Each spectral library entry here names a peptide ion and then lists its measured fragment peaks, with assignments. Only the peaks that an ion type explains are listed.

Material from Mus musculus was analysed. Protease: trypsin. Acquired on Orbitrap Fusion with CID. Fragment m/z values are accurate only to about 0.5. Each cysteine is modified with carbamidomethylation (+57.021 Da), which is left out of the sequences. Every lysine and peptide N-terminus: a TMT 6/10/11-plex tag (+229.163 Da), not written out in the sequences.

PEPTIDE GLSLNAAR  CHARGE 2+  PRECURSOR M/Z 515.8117
158.18	16	y1-NH3
175.16	44	y1
229.26	12	y2-NH3
246.28	7	y2
287.35	23	b1
317.32	4	y3
400.33	27	b2
431.39	6	y4
469.38	11	b3-H2O
487.41	12	b3
507.13	83	precursor-H2O++
544.47	9	y5
572.44	5	a4
582.60	5	b4-H2O
600.47	29	b4
614.49	3	y6-NH3
631.51	22	y6
697.49	3	b5-NH3
714.61	36	b5
785.58	40	b6
828.58	4	a7
839.62	8	b7-NH3
856.60	100	b7
How sure: 0.99

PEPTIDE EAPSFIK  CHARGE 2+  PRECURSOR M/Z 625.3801
331.38	11	a1
359.31	35	b1
376.49	100	y1
377.44	25	y1 iso1
402.40	16	a2
430.38	56	b2
431.28	15	b2 iso1
489.51	12	y2
614.49	17	b4
636.52	18	y3
820.68	12	y5
874.75	24	b6 or y6-NH3
How sure: 0.95

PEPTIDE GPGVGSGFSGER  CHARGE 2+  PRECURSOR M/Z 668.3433
259.32	11	a1
287.35	25	b1
540.47	18	b4
597.43	8	b5
635.32	9	y6-NH3
652.30	19	y6
659.48	100	precursor-H2O++
684.54	14	b6
741.60	26	b7
796.47	19	y8
888.60	19	b8
975.66	14	b9
1049.59	33	y11
1050.49	10	y11 iso1
1161.85	54	b11
1162.82	13	b11 iso1
How sure: 0.99

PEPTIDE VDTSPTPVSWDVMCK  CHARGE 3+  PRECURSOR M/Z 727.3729
376.31	34	y1
513.97	5	b8++
536.37	54	y2
537.25	9	y2 iso1
577.93	24	y7++
632.51	9	b4
641.44	34	b10-H2O++
667.41	75	y3
668.55	13	y3 iso1
675.83	11	y9++
707.94	7	b11++
721.51	27	precursor-H2O+++
748.47	15	y4-H2O or b12-H2O++
757.60	100	b12++
766.48	7	y4
823.18	37	b13++
830.49	34	b6
831.66	19	b6 iso1
881.48	21	y5
1026.78	36	b8
1027.75	5	b8 iso1
1067.67	5	y6
1113.82	11	b9
1154.54	5	y7
1513.84	5	b12
How sure: 0.99